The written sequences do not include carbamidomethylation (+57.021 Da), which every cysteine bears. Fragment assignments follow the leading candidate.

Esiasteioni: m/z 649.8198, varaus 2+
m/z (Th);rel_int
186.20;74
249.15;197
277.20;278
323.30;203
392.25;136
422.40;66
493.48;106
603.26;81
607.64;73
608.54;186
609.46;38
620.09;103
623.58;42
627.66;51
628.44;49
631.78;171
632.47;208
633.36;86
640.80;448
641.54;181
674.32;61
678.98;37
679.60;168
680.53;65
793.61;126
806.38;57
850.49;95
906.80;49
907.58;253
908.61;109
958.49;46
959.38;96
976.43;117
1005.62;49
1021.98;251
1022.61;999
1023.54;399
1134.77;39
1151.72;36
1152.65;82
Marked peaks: y3 +GLK[Label:13C(6)] at 323.30, y4 +V at 422.40, y5 +A at 493.48, y6 +D at 608.54, y7 +A at 679.60, y8 +N at 793.61, y9 +G at 850.49, y10 +G at 907.58, y11 +D at 1022.61, y12 +E at 1151.72, b2 +FE at 277.20, b3 +D at 392.25, b6 +GGN at 620.09, b8 +AD at 806.38, b10 +AV at 976.43, y12-NH3 at 1134.77, b6-NH3 at 603.26, b7-NH3 at 674.32, b10-H2O at 958.49, b10-NH3 at 959.38, a2 at 249.15, prec-H2O(2+) at 640.80, y6+i at 609.46, y7+i at 680.53, y10+i at 908.61, y11+i at 1023.54
Proposed sequence: FEDGGNADAVGLK[Label:13C(6)]
ID confidence: secure, 99%
Elemental formula: C49[13C]6H85N15O21 | Share of listed intensity explained: 76% | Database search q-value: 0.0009 | Protein match: [NU+] prion formation protein 1 (NEW1, Q08972) | Species: Saccharomyces cerevisiae | Precursor neutral mass: 1297.625 Da | Residues the ladder does not order: G11-K13

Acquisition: Taxonomy: Saccharomyces cerevisiae. Sample details: run type: fraction series; material: mother cells; time: one synchronized cell cycle from virgin G1 cells; fraction: 2. The proteins were cleaved with trypsin. The mass spectrometer was LTQ Orbitrap. MS2 resolution: low (0.5 m/z tolerance).